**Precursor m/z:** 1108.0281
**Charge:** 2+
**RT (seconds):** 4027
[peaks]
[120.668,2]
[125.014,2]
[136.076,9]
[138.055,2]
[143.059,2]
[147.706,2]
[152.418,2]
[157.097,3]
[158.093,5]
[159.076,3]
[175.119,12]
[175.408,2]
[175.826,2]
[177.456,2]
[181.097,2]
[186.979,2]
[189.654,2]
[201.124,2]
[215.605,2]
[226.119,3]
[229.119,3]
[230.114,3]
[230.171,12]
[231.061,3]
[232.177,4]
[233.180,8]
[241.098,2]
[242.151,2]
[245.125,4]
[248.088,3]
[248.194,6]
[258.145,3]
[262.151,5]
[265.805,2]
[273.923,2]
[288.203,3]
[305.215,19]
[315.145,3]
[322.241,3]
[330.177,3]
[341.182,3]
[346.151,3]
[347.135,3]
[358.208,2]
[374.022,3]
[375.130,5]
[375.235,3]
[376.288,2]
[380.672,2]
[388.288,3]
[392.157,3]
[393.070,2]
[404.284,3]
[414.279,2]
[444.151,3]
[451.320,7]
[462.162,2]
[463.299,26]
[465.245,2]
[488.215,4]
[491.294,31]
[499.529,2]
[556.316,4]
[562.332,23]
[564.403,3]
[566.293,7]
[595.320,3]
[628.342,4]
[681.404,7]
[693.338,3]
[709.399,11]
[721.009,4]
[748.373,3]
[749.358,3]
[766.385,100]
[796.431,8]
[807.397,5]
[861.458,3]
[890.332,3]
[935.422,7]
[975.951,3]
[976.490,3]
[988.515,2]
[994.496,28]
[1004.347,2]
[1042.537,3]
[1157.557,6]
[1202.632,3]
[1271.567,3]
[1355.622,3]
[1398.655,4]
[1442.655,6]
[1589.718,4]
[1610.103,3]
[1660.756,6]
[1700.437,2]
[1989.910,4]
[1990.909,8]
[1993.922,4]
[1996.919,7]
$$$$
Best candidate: [+304.2071]-WAFSM[+15.9949]YDLDGNGYISR
P(correct): 0.99
Runners-up: none close
Chemical formula: C94[13C]7H144N22[15N]2O30S; Mass error: +1.8 ppm; Share of listed intensity explained: 59%; Bonds covered: 10 of 15; Observed mass: 2214.042 Da
Identified fragments: 175.12 y1, 262.15 y2, 375.24 y3, 595.32 y5, 766.39 y7, 994.50 y9, 491.29 b1, 562.33 b2, 709.40 b3, 796.43 b4, 158.09 y1-NH3, 245.13 y2-NH3, 358.21 y3-NH3, 748.37 y7-H2O, 749.36 y7-NH3, 976.49 y9-H2O, 1355.62 y12-CH4SO, 1442.66 y13-CH4SO, 1589.72 y14-CH4SO, 1660.76 y15-CH4SO, 1042.54 b6-CH4SO, 1157.56 b7-CH4SO, 463.30 a1, 681.40 a3, 201.12 int. IS, 229.12 int. DL, 392.16 int. GNGY, 136.08 immonium Y, 305.22 intact tag

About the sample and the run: The biological material was derived from Rattus norvegicus. Conditions of this sample: material: whole brain. Digested with trypsin. Precursors were fragmented using HCD; instrument: Orbitrap Fusion.